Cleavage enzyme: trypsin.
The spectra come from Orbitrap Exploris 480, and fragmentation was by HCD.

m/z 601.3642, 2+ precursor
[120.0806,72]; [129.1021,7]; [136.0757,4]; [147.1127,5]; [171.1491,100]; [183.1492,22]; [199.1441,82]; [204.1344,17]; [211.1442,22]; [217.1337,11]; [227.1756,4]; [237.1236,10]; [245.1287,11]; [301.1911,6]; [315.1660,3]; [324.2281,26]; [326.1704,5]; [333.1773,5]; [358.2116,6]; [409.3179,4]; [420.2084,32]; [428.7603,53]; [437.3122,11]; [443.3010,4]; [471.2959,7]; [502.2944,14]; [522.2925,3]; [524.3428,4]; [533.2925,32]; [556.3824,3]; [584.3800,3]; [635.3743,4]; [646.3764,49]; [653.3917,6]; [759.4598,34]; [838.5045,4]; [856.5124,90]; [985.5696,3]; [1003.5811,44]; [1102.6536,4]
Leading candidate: VVFPLLLSEGK
Conf.: very strong
Modifications: none
Monoisotopic mass: 1200.7118 Da
Precursor error: +1.7 ppm
Explained intensity: 94%
Bonds covered: 10 of 10
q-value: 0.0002
Precursor neutral mass: 1200.714 Da
Residues whose order the peaks leave open: none
Peak identities:
m/z 147.1127: y1
m/z 204.1344: y2
m/z 333.1773: y3
m/z 420.2084: y4
m/z 533.2925: y5
m/z 646.3764: y6
m/z 759.4598: y7
m/z 856.5124: y8
m/z 428.7603: y8^2
m/z 1003.5811: y9
m/z 502.2944: y9^2
m/z 1102.6536: y10
m/z 199.1441: b2
m/z 129.1021: y1-H2O
m/z 315.1660: y3-H2O
m/z 838.5045: y8-H2O
m/z 985.5696: y9-H2O
m/z 171.1491: a2
m/z 183.1492: int(PL-CO)
m/z 211.1442: int(PL)
m/z 217.1337: int(FP-CO)
m/z 227.1756: int(LL)
m/z 245.1287: int(FP)
m/z 324.2281: int(PLL)
m/z 358.2116: int(FPL)
m/z 437.3122: int(PLLL)
m/z 471.2959: int(FPLL)
m/z 524.3428: int(PLLLS)
m/z 120.0806: imm(F)